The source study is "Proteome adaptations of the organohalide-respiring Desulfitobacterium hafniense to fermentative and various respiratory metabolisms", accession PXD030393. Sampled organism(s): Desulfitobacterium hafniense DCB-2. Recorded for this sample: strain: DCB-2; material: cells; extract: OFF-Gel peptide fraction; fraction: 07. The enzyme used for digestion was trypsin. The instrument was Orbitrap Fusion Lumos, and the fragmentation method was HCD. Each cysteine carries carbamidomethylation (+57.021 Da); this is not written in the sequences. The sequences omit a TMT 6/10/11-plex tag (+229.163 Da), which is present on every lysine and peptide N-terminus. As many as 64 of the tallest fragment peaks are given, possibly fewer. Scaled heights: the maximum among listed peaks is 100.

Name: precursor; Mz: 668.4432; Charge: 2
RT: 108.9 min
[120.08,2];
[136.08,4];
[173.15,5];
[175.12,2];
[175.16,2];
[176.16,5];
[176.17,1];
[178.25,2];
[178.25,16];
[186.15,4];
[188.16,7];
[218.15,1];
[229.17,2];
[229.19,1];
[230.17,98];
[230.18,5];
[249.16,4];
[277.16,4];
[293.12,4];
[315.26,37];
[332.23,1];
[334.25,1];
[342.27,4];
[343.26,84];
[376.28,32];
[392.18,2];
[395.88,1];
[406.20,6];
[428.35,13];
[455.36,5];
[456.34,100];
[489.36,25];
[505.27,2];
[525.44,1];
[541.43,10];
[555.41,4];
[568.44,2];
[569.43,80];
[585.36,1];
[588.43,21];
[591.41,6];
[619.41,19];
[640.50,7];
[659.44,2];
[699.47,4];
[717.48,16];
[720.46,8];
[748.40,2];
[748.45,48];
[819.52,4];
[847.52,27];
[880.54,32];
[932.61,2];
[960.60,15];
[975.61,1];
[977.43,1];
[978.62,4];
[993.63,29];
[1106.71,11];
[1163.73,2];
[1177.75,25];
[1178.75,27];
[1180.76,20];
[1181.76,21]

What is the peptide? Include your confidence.
1) LLYEVLK, almost certain, 99%

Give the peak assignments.
136.08  immonium Y
230.17  cleaved tag
249.16  int LY-CO
277.16  int LY
293.12  int YE
315.26  a1
343.26  b1
376.28  y1
392.18  int YEV
406.20  int LYE
428.35  a2
456.34  b2
489.36  y2
505.27  int LYEV
588.43  y3
591.41  a3
619.41  b3
659.44  p-H2O++
699.47  y4-H2O
717.48  y4
720.46  a4
748.45  b4
819.52  a5
847.52  b5
880.54  y5
932.61  a6
960.60  b6
975.61  y6-H2O
993.63  y6